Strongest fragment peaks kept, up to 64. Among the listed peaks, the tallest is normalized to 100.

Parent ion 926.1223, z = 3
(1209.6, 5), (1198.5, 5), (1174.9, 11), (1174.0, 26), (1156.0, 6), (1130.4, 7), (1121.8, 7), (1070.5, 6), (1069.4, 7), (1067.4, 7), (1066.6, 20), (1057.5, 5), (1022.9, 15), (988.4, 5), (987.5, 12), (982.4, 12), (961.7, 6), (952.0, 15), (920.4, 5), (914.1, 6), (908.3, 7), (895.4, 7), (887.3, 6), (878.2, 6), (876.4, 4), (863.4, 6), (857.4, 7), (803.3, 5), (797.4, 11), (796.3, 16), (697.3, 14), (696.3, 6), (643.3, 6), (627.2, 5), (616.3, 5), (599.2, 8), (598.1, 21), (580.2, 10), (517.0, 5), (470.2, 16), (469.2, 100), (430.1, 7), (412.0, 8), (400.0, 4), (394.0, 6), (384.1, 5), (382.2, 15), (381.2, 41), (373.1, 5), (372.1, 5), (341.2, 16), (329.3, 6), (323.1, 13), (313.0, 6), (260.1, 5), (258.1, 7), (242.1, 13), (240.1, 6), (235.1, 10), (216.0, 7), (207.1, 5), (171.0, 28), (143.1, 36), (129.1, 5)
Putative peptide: AVSTASQSAAEESGNTSESSVVVEPPKK
Match probability: 99%
Modified residues: none; Molecular formula: C114H190N32O48; Theoretical neutral mass: 2775.3410 Da; Backbone bonds with an ion: 19 of 27; Taxon: Drosophila melanogaster; Measured neutral mass: 2775.345 Da; Order not fixed by the main ion series: A1-V2, S3-T4, E12-T16, P26-K28
What each peak is:
(1209.6, 5) y24^2, (1198.5, 5) y11, (1174.9, 11) ?, (1174.0, 26) y23^2, (1156.0, 6) ?, (1130.4, 7) y22^2, (1121.8, 7) ?, (1070.5, 6) ?, (1069.4, 7) y10, (1067.4, 7) ?, (1066.6, 20) y21^2, (1057.5, 5) ?, (1022.9, 15) y20^2, (988.4, 5) ?, (987.5, 12) y19^2, (982.4, 12) y9, (961.7, 6) ?, (952.0, 15) y18^2, (920.4, 5) ?, (914.1, 6) ?, (908.3, 7) ?, (895.4, 7) y8, (887.3, 6) y17^2, (878.2, 6) ?, (876.4, 4) ?, (863.4, 6) ?, (857.4, 7) ?, (803.3, 5) b9, (797.4, 11) ?, (796.3, 16) y7, (697.3, 14) y6, (696.3, 6) ?, (643.3, 6) y12^2, (627.2, 5) b7-H2O, (616.3, 5) ?, (599.2, 8) y5 iso1, (598.1, 21) y5, (580.2, 10) y5-H2O, (517.0, 5) ?, (470.2, 16) y4 iso1, (469.2, 100) y4, (430.1, 7) b5, (412.0, 8) b5-H2O, (400.0, 4) ?, (394.0, 6) ?, (384.1, 5) ?, (382.2, 15) ?, (381.2, 41) ?, (373.1, 5) ?, (372.1, 5) y3, (341.2, 16) ?, (329.3, 6) ?, (323.1, 13) b7^2, (313.0, 6) ?, (260.1, 5) ?, (258.1, 7) ?, (242.1, 13) ?, (240.1, 6) ?, (235.1, 10) y4^2, (216.0, 7) ?, (207.1, 5) ?, (171.0, 28) b2, (143.1, 36) a2, (129.1, 5) ?

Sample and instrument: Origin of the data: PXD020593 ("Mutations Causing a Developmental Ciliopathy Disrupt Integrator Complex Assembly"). The study's record names Drosophila melanogaster and Homo sapiens. Sample conditions: strain: S2. Protease for the digest: trypsin. MS instrument: Orbitrap Fusion. Fragment m/z values are accurate only to about 0.5.